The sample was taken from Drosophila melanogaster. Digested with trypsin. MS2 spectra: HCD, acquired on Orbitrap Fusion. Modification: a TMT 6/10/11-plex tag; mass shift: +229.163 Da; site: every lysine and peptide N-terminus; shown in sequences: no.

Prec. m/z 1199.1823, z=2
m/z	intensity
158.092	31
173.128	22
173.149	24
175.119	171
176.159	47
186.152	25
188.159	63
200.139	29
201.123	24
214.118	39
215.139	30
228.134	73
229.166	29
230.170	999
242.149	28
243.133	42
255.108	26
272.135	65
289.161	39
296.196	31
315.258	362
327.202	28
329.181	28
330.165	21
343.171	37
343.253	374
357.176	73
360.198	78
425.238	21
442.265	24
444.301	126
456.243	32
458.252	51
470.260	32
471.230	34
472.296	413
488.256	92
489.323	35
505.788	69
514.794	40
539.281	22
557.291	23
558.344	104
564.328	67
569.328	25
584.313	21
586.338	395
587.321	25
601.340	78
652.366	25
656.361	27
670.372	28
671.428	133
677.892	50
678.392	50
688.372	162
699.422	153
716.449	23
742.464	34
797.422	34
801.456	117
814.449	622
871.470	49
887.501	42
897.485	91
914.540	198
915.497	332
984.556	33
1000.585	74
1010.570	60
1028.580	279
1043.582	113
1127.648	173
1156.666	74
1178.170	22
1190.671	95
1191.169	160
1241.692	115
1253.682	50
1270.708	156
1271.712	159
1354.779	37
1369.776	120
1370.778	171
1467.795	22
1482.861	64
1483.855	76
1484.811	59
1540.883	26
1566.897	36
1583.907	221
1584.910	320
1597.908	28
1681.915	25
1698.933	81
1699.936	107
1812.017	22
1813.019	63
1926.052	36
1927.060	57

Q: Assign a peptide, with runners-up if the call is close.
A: IENLDTLVNLEILSLQANR
Confidence: 99%

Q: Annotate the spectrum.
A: 158.092 = y1-17; 173.128 = LS-28 internal; 175.119 = y1; 200.139 = NL-28 internal; 201.123 = LS internal; 214.118 = VN internal; 215.139 = TL internal; 228.134 = NL internal; 230.170 = whole tag; 242.149 = LQ internal; 243.133 = LE internal; 272.135 = y2-17; 289.161 = y2; 315.258 = a1; 327.202 = LVN internal; 329.181 = SLQ internal; 330.165 = LDT internal; 343.171 = y3-17; 343.253 = b1; 357.176 = ENL internal; 360.198 = y3; 442.265 = LSLQ internal; 444.301 = a2; 456.243 = VNLE internal; 470.260 = NLEI internal; 471.230 = y4-17; 472.296 = b2; 488.256 = y4; 558.344 = a3; 584.313 = y5-17; 586.338 = b3; 601.340 = y5; 671.428 = a4; 688.372 = y6; 699.422 = b4; 797.422 = b5-17; 801.456 = y7; 814.449 = b5; 887.501 = a6; 897.485 = b6-18; 914.540 = y8; 915.497 = b6; 1000.585 = a7; 1010.570 = b7-18; 1028.580 = b7; 1043.582 = y9; 1127.648 = b8; 1156.666 = y10; 1190.671 = parent-17^2+; 1191.169 = parent-17^2+ M+1; 1241.692 = b9; 1253.682 = y11-17; 1270.708 = y11; 1271.712 = y11 M+1; 1354.779 = b10; 1369.776 = y12; 1370.778 = y12 M+1; 1482.861 = y13; 1483.855 = y13 M+1; 1583.907 = y14; 1584.910 = y14 M+1; 1681.915 = y15-17; 1698.933 = y15; 1699.936 = y15 M+1; 1812.017 = y16; 1926.052 = y17; 1927.060 = y17 M+1

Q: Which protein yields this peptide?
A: Dynein axonemal assembly factor 1 homolog (sds22, Q9U3W5), residues 186 to 204.

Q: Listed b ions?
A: b1, b2, b3, b4, b5, b6, b7, b8, b9 and b10.

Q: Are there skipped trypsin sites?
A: Zero missed sites.